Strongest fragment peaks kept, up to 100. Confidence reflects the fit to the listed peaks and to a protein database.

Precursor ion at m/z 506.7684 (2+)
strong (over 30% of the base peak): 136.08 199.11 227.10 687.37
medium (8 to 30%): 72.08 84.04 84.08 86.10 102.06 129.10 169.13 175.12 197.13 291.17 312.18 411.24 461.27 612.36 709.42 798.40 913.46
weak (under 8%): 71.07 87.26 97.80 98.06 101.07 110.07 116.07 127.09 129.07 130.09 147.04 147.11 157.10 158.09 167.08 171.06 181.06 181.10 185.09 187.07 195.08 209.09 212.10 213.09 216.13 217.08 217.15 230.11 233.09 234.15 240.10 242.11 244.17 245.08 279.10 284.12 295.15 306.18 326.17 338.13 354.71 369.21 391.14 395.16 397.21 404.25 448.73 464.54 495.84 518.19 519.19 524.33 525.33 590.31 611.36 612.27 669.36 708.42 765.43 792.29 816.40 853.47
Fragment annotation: {"147.11": "y1 +K", "234.15": "y2 +S", "291.17": "y3 +G", "404.25": "y4 +L", "461.27": "y5 +G", "590.31": "y6 +E", "687.37": "y7 +P", "816.40": "y8 +E", "913.46": "y9 +P", "197.13": "b2 +VP", "326.17": "b3 +E", "129.10": "y1-H2O", "130.09": "y1-NH3", "216.13": "y2-H2O", "669.36": "y7-H2O", "798.40": "y8-H2O", "169.13": "a2", "284.12": "internal PEG", "397.21": "internal PEGL", "72.08": "imm V", "84.04": "imm E-H2O", "84.08": "imm K-NH3", "86.10": "imm L/I", "102.06": "imm E"}
Peptide matches: {"VPEPEGLGSK": "firm"}
Modifications: none; Formula: C44H73N11O16; Backbone bonds with an ion: 9 of 9; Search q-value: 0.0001; Taxon: Rattus norvegicus; Precursor neutral mass: 1011.522 Da; Order not shown by the fragments: none

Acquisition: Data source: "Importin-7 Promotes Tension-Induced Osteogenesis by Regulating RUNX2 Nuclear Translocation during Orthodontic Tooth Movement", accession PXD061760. Taxonomy: Rattus norvegicus. The sample: material: bone marrow mesenchymal stem cells (lysate); pull-down: IgG control; extract: immunoprecipitate. Digestion protease: trypsin. Analysis was carried out on Q Exactive. Fragment m/z values are singly charged equivalents where a charge could be assigned, and as recorded otherwise.